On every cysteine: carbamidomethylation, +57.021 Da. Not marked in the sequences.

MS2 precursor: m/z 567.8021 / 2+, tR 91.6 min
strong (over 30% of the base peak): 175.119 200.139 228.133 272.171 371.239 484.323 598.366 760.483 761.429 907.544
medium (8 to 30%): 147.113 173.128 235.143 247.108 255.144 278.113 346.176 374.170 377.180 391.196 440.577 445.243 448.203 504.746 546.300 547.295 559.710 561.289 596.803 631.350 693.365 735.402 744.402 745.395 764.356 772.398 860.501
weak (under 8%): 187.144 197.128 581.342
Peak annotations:
175.119 → y1
197.128 → int(VP)
200.139 → int(NL-28)
228.133 → int(NL)
247.108 → a2
255.144 → y2-17
272.171 → y2
278.113 → int(YN)
346.176 → a3
371.239 → y3
374.170 → b3
377.180 → int(VYN)
391.196 → int(YNL)
484.323 → y4
581.342 → y5-17
598.366 → y5
744.402 → y6-17
761.429 → y6
764.356 → b6
860.501 → y7
Candidate peptides:
* [Gln->pyro-Glu]-QYVYNLVPR (almost certain, 99%)
Elemental formula: C54H79N13O14
Calculated mass: 1133.5869 Da
Precursor mass error: +2.4 ppm
Matched intensity: 72%
Taxon: Homo sapiens
Measured neutral mass: 1133.590 Da

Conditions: organism=Homo sapiens. Sample details: strain: NB4; material: cells; medium: RPMI-1640; method: label-free nanoLC-MS/MS, Q Exactive, Top10 HCD. Note that fragmentation was by HCD.